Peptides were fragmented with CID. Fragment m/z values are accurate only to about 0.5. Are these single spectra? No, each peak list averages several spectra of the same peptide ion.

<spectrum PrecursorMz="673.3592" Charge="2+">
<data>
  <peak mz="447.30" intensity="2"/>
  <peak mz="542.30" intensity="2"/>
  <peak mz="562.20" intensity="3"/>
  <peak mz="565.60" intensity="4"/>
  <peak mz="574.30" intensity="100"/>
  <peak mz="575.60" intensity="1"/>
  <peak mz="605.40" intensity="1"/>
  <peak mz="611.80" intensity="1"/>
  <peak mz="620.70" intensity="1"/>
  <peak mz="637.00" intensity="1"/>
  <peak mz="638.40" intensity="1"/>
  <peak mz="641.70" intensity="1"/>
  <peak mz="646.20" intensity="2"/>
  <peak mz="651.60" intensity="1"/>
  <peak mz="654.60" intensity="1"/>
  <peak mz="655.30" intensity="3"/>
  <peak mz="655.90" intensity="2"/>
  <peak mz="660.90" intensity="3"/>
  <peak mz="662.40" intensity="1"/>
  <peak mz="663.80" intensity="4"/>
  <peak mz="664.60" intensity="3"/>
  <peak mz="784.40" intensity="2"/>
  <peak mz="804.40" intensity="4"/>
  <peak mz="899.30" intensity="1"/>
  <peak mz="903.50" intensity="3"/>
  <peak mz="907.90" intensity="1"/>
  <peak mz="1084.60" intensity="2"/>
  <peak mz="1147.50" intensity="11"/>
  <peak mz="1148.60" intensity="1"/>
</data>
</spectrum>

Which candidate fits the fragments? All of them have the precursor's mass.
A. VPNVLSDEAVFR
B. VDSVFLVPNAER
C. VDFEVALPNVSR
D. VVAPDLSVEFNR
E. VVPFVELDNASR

Candidate E. A count of matched b and y ions gives 1 for A, 1 for B, 2 for C, 4 for D and 10 for E.

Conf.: firm, 99%
Peak assignments: [(447.30, "y4"), (542.30, "b5"), (562.20, "y5"), (574.30, "y10++"), (784.40, "b7"), (804.40, "y7"), (903.50, "y8"), (1084.60, "b10"), (1147.50, "y10"), (1148.60, "y10 isotope")]